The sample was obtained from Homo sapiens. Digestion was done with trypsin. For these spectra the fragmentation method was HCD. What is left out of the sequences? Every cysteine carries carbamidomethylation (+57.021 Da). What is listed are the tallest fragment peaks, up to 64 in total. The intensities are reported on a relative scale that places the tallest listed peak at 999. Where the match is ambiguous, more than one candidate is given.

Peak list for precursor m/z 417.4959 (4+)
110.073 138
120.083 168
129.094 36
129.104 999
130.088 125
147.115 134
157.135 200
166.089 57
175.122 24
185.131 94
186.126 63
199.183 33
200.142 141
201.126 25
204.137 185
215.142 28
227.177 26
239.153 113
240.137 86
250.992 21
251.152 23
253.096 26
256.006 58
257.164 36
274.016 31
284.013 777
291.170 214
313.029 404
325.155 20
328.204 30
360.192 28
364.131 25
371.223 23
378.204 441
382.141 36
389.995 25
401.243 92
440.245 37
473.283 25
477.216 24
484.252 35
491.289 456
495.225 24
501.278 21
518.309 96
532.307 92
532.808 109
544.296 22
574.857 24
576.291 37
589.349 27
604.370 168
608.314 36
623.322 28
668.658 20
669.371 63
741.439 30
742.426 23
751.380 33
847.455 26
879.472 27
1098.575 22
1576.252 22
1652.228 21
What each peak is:
  147.12 y1+
  204.14 y2+
  291.17 y3+
  378.20 y4+
  491.29 y5+
  604.37 y6+
  741.44 y7+
  371.22 y7++
  185.13 b2+
  532.31 b9++
  129.10 y1-H2O+
  130.09 y1-NH3+
  186.13 y2-H2O+
  360.19 y4-H2O+
  473.28 y5-H2O+
  484.25 y9-H2O++
  669.37 y12-NH3++
  157.14 a2+
  328.20 internal AKQ
  364.13 internal EDH-H2O
  382.14 internal EDH
  401.24 internal LLSS
  495.23 internal IEDH
  110.07 H immonium
  532.81 b9++ M+1
Potential peptides: {"LAKQKIEDHLLSSGK": "secure, 99%"}
Chemical formula: C73H127N21O23
Calculated mass: 1665.9414 Da
Precursor error: +7.9 ppm
Intensity explained: 59%
Cleavages seen: 8 of 14
Protein match: Tumor necrosis factor receptor superfamily member 10B (TNFRSF10B, O14763)
Residues: 413-427